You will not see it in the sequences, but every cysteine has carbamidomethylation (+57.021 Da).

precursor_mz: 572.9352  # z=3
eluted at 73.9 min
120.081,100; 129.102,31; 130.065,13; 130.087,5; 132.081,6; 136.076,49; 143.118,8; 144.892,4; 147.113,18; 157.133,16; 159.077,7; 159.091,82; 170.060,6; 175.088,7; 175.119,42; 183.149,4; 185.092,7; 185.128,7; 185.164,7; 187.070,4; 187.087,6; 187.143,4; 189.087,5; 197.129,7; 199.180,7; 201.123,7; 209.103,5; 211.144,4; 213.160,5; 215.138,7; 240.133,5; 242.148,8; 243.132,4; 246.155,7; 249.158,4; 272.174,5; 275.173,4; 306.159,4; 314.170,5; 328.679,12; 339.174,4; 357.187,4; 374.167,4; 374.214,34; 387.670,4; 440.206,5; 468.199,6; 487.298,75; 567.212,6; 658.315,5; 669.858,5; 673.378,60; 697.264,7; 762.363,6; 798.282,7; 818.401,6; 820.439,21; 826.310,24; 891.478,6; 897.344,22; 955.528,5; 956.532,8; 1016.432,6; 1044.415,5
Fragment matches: y1 +R (175.119), y2 +A (246.155), y3 +Q (374.214), y4 +I (487.298), y5 +W (673.378), y6 +F (820.439), y7 +A (891.478), b4 (468.199), b6 +ND (697.264), b7 +E (826.310), b8 +A (897.344), b9 +F (1044.415), y3-NH3 (357.187), y5-NH3 2+ (328.679), a4 (440.206), internal AH (209.103), internal IQ (242.148), imm F (120.081), imm W (159.091)
Suggested sequence: VCAHNDEAFWIQAR
ID confidence: very strong, 99%
Mods: only the fixed ones
Calculated monoisotopic mass: 1715.7838 Da
Cleavages seen: 9 of 13
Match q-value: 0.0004

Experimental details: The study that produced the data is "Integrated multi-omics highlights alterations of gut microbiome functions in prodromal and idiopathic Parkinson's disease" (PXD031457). Sample details: organism: human gut metagenome; material: feces. Enzyme: trypsin. The measurements were made on Q Exactive HF.